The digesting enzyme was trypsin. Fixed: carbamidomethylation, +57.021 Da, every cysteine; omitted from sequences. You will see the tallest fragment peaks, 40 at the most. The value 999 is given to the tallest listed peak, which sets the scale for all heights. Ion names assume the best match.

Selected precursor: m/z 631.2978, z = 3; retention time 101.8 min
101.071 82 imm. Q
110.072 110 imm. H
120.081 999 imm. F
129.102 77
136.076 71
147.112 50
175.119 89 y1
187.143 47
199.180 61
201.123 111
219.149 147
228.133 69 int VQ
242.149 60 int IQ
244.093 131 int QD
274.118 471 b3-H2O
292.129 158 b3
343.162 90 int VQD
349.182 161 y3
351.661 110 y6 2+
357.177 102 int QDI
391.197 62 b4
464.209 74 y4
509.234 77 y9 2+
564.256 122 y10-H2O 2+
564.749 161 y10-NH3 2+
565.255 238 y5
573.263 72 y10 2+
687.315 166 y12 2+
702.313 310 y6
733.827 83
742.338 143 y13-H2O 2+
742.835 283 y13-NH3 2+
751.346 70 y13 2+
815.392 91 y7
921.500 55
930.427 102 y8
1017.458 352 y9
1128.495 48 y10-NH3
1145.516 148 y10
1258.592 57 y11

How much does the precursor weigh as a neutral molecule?
1890.872 Da, calculated as (m/z − 1.00728) × 3.

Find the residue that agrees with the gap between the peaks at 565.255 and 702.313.
Observed 137.058, residue mass 137.059, matched to histidine (H).

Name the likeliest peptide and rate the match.
GSFVQDIQSDIHTDSSR
Assignment confidence: 99%

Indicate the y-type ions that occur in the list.
y1, y3, y4, y5, y6, y7, y8, y9, y10, y11, y12 and y13.

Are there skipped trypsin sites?
No missed cleavages.